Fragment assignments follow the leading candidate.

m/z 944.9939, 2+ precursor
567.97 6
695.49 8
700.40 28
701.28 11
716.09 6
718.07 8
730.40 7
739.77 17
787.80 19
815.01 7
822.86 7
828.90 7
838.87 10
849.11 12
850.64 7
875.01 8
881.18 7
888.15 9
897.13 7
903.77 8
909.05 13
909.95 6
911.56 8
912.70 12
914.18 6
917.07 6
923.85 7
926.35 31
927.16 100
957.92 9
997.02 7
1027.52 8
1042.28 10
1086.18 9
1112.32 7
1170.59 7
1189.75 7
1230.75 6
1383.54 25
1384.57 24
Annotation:
m/z 1383.54: y13
m/z 838.87: y16^2
m/z 700.40: b7-H2O
m/z 701.28: b7-H2O M+1
m/z 1384.57: y13 M+1
Leading candidate: VLVGHPDYEVTGGTAVFK
Posterior probability: 60%
Competing matches: none of these 40%
Precursor neutral mass: 1887.973 Da

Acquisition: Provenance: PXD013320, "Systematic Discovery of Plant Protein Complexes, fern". Taxon: Ceratopteris richardii. Native protein complexes of fern (Ceratopteris richardii) frond extract were separated by size exclusion chromatography to profile co-fractionating proteins. Runs are consecutive fractions of a single separation, with no treatment comparison. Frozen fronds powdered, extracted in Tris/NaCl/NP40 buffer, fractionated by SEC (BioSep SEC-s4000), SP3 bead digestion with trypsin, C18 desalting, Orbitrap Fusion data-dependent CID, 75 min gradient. Conditions of this sample: run type: fraction series; material: frond extract; extract: native extract, size exclusion chromatography. Proteins were cut into peptides with trypsin. Mass spectrometer: Orbitrap Fusion. Fragment tolerance: 0.5 m/z.